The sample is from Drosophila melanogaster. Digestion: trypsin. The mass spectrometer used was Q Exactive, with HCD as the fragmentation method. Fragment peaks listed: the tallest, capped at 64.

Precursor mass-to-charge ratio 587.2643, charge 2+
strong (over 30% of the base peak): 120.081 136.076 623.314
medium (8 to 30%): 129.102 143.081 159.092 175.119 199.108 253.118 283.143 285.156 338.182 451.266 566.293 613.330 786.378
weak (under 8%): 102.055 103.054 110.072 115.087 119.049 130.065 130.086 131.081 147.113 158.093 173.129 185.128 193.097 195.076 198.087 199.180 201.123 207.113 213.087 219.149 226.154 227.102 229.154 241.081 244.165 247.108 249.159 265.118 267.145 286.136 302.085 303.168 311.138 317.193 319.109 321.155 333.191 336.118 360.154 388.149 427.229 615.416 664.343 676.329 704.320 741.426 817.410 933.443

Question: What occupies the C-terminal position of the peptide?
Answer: Arginine, R.

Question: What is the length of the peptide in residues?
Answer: 9 residues.

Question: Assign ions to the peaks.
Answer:
  175.119 y1 +R
  338.182 y2 +Y
  451.266 y3 +L
  566.293 y4 +D
  623.314 y5 +G
  786.378 y6 +Y
  933.443 y7 +F
  241.081 b2 +[-17.0265]-QE
  388.149 b3 +F
  158.093 y1-NH3
  321.155 y2-NH3
  213.087 a2
  360.154 a3
  283.143 internal FY-CO
  311.138 internal FY
  336.118 internal YGD
  102.055 immonium E
  120.081 immonium F
  136.076 immonium Y

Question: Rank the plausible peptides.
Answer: [-17.0265]-QEFYGDLYR
Match confidence: 99%

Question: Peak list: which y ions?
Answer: y1, y2, y3, y4, y5, y6 and y7.

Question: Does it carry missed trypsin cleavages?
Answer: None were missed.